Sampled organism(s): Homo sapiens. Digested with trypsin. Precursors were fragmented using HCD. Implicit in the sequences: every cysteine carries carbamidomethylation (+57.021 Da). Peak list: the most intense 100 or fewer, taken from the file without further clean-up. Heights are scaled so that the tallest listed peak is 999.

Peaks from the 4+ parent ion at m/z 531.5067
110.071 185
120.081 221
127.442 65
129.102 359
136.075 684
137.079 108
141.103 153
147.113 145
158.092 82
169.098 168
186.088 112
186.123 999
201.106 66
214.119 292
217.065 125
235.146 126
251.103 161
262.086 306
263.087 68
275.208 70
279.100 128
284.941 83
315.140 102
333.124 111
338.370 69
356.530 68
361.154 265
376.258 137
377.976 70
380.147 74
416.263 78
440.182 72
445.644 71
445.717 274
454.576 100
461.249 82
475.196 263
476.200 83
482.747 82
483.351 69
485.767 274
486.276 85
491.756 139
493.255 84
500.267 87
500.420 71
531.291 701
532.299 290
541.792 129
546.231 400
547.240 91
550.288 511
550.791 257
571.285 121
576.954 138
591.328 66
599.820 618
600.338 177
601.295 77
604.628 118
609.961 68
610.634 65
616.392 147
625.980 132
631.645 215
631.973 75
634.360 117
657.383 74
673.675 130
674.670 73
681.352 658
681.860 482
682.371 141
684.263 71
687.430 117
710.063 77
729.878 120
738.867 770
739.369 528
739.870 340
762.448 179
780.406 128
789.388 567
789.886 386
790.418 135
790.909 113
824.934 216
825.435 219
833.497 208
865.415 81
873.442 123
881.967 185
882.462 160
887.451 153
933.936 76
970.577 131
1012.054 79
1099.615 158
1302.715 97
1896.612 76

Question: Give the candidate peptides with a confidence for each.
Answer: NVM[+15.9949]NATDYVEHAKEETKK
Conf.: 99%

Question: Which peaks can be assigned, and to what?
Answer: 110.071 -> immonium H; 129.102 -> y1-H2O; 136.075 -> immonium Y; 137.079 -> immonium Y 13C; 147.113 -> y1; 158.092 -> internal NA-CO; 186.088 -> internal NA; 186.123 -> a2; 214.119 -> b2; 262.086 -> internal M[+15.9949]N; 263.087 -> internal M[+15.9949]N 13C; 275.208 -> y2; 333.124 -> internal M[+15.9949]NA; 361.154 -> b3; 376.258 -> y3; 380.147 -> internal TDY; 454.576 -> y11+++; 475.196 -> b4; 476.200 -> b4 13C; 485.767 -> y8++; 546.231 -> b5; 550.288 -> y9++; 550.791 -> y9++ 13C; 599.820 -> y10++; 681.352 -> y11++; 681.860 -> y11++ 13C; 738.867 -> y12++; 739.369 -> y12++ 13C; 739.870 -> y12++ 13C2; 762.448 -> y6; 789.388 -> y13++; 789.886 -> y13++ 13C